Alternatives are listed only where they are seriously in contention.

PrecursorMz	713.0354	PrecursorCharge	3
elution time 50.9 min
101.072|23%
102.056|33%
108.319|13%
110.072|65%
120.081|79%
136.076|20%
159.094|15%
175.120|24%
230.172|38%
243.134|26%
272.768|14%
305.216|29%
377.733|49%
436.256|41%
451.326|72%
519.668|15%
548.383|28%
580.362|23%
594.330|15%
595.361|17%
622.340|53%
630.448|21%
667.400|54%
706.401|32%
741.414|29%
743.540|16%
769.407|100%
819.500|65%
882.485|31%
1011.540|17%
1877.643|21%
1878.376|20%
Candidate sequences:
1. (+304.21)-MWFLEESNESEK(+304.21): 99%
Chemical formula: C83[13C]14H147N17[15N]4O30S
Mass error: +7.0 ppm
Cleavages seen: 8 of 11
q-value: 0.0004
Measured neutral mass: 2136.084 Da
Assigned peaks:
102.056 → immonium E
120.081 → immonium F
159.094 → immonium W
243.134 → internal LE
305.216 → whole tag
436.256 → b1
451.326 → y1
580.362 → y2
594.330 → a2
622.340 → b2
667.400 → y3
741.414 → a3
769.407 → b3
882.485 → b4
1011.540 → b5

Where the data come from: This sample is of Mus musculus origin. Sample details: material: medial prefrontal cortex. Proteolysis: trypsin. For these measurements the instrument was Orbitrap Fusion Lumos.